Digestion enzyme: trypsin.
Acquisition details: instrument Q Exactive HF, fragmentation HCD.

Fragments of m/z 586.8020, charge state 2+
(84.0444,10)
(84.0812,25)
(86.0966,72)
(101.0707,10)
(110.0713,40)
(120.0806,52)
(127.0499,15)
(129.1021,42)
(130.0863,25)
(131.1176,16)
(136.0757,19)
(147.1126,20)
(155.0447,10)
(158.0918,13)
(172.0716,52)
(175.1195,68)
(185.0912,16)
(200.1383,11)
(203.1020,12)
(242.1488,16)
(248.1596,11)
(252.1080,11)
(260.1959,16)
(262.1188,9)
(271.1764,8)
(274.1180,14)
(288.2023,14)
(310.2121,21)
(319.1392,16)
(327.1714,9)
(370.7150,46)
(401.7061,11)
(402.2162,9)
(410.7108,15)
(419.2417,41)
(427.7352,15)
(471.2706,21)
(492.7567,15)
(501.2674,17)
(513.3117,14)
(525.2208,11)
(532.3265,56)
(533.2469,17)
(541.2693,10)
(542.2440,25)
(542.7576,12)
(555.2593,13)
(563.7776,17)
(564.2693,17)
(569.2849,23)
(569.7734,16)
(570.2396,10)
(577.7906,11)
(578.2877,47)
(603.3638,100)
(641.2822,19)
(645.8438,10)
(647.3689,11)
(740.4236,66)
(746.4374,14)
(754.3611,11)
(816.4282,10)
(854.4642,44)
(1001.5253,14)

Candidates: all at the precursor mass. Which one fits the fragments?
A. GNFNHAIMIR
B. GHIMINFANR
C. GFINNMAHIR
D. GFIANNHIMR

Option A, GNFNHAIMIR.

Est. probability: 0.99
Fragment annotation: 86.10 (imm L/I); 110.07 (imm H); 120.08 (imm F); 155.04 (b2-NH3); 158.09 (y1-NH3); 172.07 (b2); 175.12 (y1); 252.11 (NH internal); 262.12 (NF internal); 271.18 (y2-NH3); 288.20 (y2); 319.14 (b3); 370.72 (y6^2); 402.22 (y3-NH3); 419.24 (y3); 427.74 (y7^2); 492.76 (y8-NH3^2); 501.27 (y8^2); 532.33 (y4); 542.24 (a5); 570.24 (b5); 577.79 (p-H2O^2); 578.29 (p-NH3^2); 603.36 (y5); 641.28 (b6); 740.42 (y6); 754.36 (b7); 854.46 (y7); 1001.53 (y8)